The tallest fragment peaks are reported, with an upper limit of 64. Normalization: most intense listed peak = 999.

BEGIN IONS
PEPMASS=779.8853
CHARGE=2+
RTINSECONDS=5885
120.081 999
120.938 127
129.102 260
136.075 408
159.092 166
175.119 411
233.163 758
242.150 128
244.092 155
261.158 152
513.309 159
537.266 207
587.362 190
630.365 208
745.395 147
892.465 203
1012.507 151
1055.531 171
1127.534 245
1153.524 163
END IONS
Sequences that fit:
  FLQDYFDGNLK(+43.01)R: likely
Measured neutral mass: 1557.756 Da
Annotation: 120.081 imm F, 136.075 imm Y, 175.119 y1, 233.163 a2, 242.150 LQ internal, 244.092 QD internal, 261.158 b2, 630.365 y5, 745.395 y6, 892.465 y7, 1055.531 y8, 1153.524 y9-NH3

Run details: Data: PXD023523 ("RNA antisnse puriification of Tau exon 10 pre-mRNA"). The sample was prepared from Homo sapiens. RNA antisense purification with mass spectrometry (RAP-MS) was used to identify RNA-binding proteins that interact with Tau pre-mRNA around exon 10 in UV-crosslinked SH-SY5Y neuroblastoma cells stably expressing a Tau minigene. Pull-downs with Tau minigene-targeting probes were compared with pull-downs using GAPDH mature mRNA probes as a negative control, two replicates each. Conditions of this sample: strain: SH-SY5Y; material: cells; genotype: stably expressing Tau minigene; treatment: Tau minigene pre-mRNA probe pull-down; extract: RNA antisense purification after UV crosslinking. Proteins were subjected to digestion with trypsin. The peptide ions were fragmented by HCD; the mass spectrometer was Q Exactive HF.